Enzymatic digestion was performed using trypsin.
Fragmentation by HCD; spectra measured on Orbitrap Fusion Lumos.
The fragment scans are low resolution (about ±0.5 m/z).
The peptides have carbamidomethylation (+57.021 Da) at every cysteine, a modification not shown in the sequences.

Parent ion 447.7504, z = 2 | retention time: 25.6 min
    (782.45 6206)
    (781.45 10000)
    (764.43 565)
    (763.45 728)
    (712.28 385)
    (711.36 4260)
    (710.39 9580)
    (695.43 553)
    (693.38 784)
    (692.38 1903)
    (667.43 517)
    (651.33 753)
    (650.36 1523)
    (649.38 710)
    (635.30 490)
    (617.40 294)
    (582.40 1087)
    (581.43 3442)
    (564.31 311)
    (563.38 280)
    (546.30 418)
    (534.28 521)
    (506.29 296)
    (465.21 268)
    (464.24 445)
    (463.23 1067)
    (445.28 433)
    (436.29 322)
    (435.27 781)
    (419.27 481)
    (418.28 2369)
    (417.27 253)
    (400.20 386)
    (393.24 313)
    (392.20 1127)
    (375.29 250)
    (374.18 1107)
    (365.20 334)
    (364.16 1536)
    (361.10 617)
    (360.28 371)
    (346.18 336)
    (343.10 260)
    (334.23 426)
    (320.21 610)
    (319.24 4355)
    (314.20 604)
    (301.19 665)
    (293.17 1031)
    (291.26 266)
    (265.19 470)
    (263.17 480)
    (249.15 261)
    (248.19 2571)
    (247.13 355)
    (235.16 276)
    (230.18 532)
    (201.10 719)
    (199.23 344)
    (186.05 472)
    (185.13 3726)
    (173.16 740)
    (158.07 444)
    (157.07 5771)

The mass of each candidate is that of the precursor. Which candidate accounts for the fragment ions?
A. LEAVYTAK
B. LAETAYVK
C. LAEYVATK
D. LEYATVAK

Option C. Series b and y, matched ions: 5 for A, 7 for B, 9 for C and 2 for D.

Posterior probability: 99%
What each peak is: y7 = 781.45 | y6 = 710.39 | y7 isotope = 782.45 | a2 = 157.07 | y3 = 319.24 | y6 isotope = 711.36 | b2 = 185.13 | y5 = 581.43 | y2 = 248.19 | y4 = 418.28 | y6-H2O = 692.38 | y5 isotope = 582.40 | y7-H2O = 763.45 | y3-H2O = 301.19 | b3 = 314.20 | y2-H2O = 230.18 | y4 isotope = 419.27 | y5-NH3 = 564.31 | y5-H2O = 563.38